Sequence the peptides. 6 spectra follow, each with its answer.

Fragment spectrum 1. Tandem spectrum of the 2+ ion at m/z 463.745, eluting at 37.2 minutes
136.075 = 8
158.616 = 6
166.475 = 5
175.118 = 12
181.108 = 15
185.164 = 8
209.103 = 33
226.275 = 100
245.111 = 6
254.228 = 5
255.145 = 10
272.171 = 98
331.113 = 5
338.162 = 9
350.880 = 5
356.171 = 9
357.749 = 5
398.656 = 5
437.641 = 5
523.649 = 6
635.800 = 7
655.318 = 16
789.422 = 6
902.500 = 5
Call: HAFAIDPR
Posterior probability: 99%
Not ruled out: none
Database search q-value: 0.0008
Labelled peaks: 272.171 [y2], 209.103 [b2], 655.318 [b6], 181.108 [a2], 175.118 [y1], 255.145 [y2-NH3], 356.171 [b3], 338.162 [b3-H2O], 789.422 [y7]

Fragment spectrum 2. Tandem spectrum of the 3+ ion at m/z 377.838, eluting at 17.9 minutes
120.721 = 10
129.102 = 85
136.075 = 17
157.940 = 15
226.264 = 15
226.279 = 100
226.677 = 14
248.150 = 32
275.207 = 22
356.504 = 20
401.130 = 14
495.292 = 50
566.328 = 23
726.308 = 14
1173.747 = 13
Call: M[Oxidation]DSDTAGYKK
Posterior probability: 90%
Not ruled out: none
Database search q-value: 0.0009
Labelled peaks: 129.102 [y1-H2O], 495.292 [y4], 248.150 [y4^2+], 566.328 [y5], 275.207 [y2], 356.504 [parent-CH4SO^3+], 136.075 [imm(Y)], 401.130 [b4-CH4SO]

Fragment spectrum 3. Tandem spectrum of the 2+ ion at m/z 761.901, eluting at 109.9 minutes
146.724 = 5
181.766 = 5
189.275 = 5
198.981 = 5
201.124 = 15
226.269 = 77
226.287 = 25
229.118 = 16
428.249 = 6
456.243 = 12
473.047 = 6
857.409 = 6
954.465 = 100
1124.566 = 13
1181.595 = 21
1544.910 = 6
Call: DLLGGIPGFYESVR
Posterior probability: 90%
Not ruled out: none
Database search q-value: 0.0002
Species: Chlamydomonas reinhardtii
Labelled peaks: 954.465 [y8], 1181.595 [y11], 229.118 [b2], 201.124 [a2], 1124.566 [y10], 456.243 [b5], 428.249 [a5], 857.409 [y7]

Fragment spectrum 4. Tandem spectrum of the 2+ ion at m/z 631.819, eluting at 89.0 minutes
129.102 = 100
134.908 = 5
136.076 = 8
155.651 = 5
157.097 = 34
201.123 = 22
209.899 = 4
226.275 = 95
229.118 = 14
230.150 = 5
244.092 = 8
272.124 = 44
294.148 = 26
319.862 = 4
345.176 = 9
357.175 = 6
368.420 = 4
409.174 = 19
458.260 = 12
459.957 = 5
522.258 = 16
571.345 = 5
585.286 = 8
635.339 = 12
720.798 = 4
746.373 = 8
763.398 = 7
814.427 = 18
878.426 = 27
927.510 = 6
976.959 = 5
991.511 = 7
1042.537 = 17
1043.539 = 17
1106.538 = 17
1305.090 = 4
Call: GVDLDQLLDM[Oxidation]K
Posterior probability: 99%
Not ruled out: none
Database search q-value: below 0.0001
Species: Chlamydomonas reinhardtii
Labelled peaks: 129.102 [a2], 272.124 [b3], 157.097 [b2], 878.426 [y7], 294.148 [y2], 201.123 [DL-CO internal], 409.174 [y3], 814.427 [y7-CH4SO], 1043.539 [y9-CH4SO iso1], 1042.537 [y9-CH4SO], 1106.538 [y9], 522.258 [y4], 229.118 [DL internal], 458.260 [y4-CH4SO], 635.339 [y5], 345.176 [y3-CH4SO], 244.092 [DQ internal], 746.373 [y6-NH3], 763.398 [y6], 991.511 [y8], 357.175 [LDQ internal], 927.510 [y8-CH4SO], 230.150 [y2-CH4SO], 571.345 [y5-CH4SO]

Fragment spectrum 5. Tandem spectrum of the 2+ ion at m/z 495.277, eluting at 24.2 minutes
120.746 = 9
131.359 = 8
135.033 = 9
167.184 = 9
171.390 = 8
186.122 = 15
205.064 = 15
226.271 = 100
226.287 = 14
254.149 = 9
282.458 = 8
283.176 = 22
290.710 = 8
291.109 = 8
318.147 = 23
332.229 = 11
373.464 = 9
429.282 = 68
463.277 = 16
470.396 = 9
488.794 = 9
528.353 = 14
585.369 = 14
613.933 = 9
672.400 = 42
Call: M[Oxidation]GLSGVPGKK
Posterior probability: 99%
Not ruled out: none
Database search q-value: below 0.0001
Species: Chlamydomonas reinhardtii
Labelled peaks: 429.282 [y4], 672.400 [y7], 318.147 [b3], 283.176 [PGK internal], 463.277 [parent-CH4SO^2+], 205.064 [b2], 186.122 [GK internal], 585.369 [y6], 528.353 [y5], 332.229 [y3], 254.149 [b3-CH4SO]

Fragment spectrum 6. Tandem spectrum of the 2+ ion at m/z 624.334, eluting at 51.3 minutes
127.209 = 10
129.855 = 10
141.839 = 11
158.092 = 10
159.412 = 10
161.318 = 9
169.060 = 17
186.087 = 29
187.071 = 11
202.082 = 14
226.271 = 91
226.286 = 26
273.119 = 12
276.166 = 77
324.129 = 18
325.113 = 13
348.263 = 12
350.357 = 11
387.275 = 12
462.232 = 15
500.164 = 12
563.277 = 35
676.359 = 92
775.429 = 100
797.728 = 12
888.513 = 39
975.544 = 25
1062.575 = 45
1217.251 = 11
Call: ANSSLVLTADTR
Posterior probability: 99%
Not ruled out: none
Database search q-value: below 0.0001
Species: Chlamydomonas reinhardtii
Labelled peaks: 775.429 [y7], 676.359 [y6], 276.166 [y2], 1062.575 [y10], 888.513 [y8], 563.277 [y5], 186.087 [b2], 975.544 [y9], 169.060 [b2-NH3], 462.232 [y4], 202.082 [NS internal], 273.119 [b3], 187.071 [AD internal], 158.092 [a2]

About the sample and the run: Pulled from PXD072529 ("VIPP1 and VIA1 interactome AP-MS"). Species listed for the study: Synechocystis sp. PCC 6803 and Chlamydomonas reinhardtii. Experimental condition: extract: co-immunoprecipitation eluate, in-gel trypsin digest. Enzymatic digestion was performed using trypsin. Fragmented by HCD.